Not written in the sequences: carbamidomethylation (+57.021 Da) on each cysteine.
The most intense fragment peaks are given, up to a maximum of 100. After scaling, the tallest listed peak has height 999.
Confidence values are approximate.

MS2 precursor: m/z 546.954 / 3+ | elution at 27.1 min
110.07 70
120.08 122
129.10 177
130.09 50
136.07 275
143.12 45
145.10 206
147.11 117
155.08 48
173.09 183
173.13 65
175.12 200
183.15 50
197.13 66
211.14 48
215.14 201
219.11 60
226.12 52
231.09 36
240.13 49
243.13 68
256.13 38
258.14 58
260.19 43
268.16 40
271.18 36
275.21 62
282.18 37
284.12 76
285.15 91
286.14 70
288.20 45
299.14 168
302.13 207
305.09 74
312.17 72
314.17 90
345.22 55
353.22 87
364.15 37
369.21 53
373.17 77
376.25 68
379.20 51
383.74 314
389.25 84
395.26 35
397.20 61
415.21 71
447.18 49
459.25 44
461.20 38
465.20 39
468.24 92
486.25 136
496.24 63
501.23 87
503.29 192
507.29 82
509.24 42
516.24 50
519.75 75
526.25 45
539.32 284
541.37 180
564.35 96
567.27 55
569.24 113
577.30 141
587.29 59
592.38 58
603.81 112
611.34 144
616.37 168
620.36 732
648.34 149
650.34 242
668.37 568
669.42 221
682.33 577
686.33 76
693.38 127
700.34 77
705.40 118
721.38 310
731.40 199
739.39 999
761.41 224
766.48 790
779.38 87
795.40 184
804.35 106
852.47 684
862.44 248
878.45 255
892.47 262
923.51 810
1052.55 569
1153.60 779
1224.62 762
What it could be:
#1 TAEIATEALAEYTKK	high
Modifications: none | Elemental formula: C72H119N17O26 | Calculated mass: 1637.8512 Da | Intensity explained: 46% | Order taken from the database: T1-A2, A10-E11
What each peak is: y1-H2O (129.10); y1-NH3 (130.09); Y immonium (136.07); a2 (145.10); y1 (147.11); b2-H2O (155.08); b2 (173.09); int(EI-CO) (215.14); int(TE) (231.09); int(EI) (243.13); y2 (275.21); b3-H2O (284.12); b3 (302.13); int(AEI) (314.17); int(ATEA) (373.17); y3 (376.25); b4-H2O (397.20); b4 (415.21); int(AEYT) (465.20); b5-H2O (468.24); b5 (486.25); y4 (539.32); y10(2+) (577.30); y11-H2O(2+) (603.81); y6-H2O (721.38); y6 (739.39); y7 (852.47); y8 (923.51); y9 (1052.55); y10 (1153.60); y11 (1224.62)

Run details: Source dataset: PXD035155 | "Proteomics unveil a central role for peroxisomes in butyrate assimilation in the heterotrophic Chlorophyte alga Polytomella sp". Sample from Polytomella sp. SAG 198.80. Recorded for this sample: strain: SAG 198.80; material: cells; medium: HAP medium with acetate (1 gC/L); time: exponential growth phase. Proteolysis was carried out with trypsin. The spectra were recorded on Q Exactive HF.